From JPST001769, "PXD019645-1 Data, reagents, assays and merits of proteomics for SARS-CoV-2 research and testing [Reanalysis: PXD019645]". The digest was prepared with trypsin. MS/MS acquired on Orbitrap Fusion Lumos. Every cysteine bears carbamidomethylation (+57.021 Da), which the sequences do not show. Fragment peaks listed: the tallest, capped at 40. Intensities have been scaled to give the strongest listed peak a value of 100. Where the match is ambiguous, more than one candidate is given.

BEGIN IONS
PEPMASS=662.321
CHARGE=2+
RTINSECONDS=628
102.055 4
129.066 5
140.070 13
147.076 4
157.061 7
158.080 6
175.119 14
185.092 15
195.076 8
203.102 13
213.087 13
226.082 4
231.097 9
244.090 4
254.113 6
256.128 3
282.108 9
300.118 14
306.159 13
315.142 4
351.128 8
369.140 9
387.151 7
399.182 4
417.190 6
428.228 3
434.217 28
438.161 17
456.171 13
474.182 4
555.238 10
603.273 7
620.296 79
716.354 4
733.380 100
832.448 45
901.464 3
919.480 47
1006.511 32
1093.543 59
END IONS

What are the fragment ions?
y1 +R (175.119), y2 +M (306.159), y3 +Q (434.217), y4 +W (620.296), y5 +L (733.380), y6 +V (832.448), y7 +S (919.480), y8 +S (1006.511), y9 +S (1093.543), b2 +ET (231.097), y3-NH3 (417.190), y4-NH3 (603.273), y5-NH3 (716.354), y7-H2O (901.464), b2-H2O (213.087), b3-H2O (300.118), b4-H2O (387.151), b5-H2O (474.182), a1 (102.055), a2 (203.102), internal WQ (315.142), internal LWQ (428.228)

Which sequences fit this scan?
ETSSSVLWQMR - confident, 99%

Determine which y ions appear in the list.
y1, y2, y3, y4, y5, y6, y7, y8 and y9.

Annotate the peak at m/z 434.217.
Identity of m/z 434.217: y3 - the last 3 residues (QMR), charge 1+.

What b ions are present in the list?
b2.

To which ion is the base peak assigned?
The ion y5 accounts for m/z 733.380: the last 5 residues (LWQMR), charge 1+.